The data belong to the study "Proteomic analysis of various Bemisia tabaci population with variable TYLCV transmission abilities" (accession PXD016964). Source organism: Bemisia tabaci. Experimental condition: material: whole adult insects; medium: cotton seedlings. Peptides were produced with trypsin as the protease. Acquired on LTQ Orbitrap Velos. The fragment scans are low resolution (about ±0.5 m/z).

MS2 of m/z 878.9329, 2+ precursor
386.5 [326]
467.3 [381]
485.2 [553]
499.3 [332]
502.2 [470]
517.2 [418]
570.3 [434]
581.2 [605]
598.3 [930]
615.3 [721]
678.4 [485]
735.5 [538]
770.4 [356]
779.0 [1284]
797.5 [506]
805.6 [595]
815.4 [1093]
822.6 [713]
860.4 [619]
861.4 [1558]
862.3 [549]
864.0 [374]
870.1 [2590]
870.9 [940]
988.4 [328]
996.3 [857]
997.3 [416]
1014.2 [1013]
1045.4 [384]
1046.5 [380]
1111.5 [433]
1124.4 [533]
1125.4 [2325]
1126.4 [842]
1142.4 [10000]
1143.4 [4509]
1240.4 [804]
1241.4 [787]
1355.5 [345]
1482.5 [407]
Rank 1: ISSNNVPGGREENQQK
Estimated probability: 99%
Formula: C70H117N25O28
Mass error: +0.7 ppm
Intensity explained: 71%
Protein match: SH3 domain-containing protein (BEMITA_LOCUS9220, A0A9P0AFJ1)
Species: Bemisia tabaci
Order taken from the database: N5-V6, G9-E11, N13-Q14, Q15-K16
Interpreted peaks: y(4) (517.2) | y(8) (988.4) | y(9) (1045.4) | y(10) (1142.4) | y(12) (1355.5) | y(12)++ (678.4) | y(13)++ (735.5) | y(14)++ (779.0) | y(15)++ (822.6) | b(6) (615.3) | b(11) (1111.5) | b(12) (1240.4) | b(14) (1482.5) | y(10)-H2O (1124.4) | y(10)-NH3 (1125.4) | b(6)-NH3 (598.3) | prec-H2O++ (870.1) | prec-NH3++ (870.9) | y(10)-NH3 13C (1126.4) | y(10) 13C (1143.4)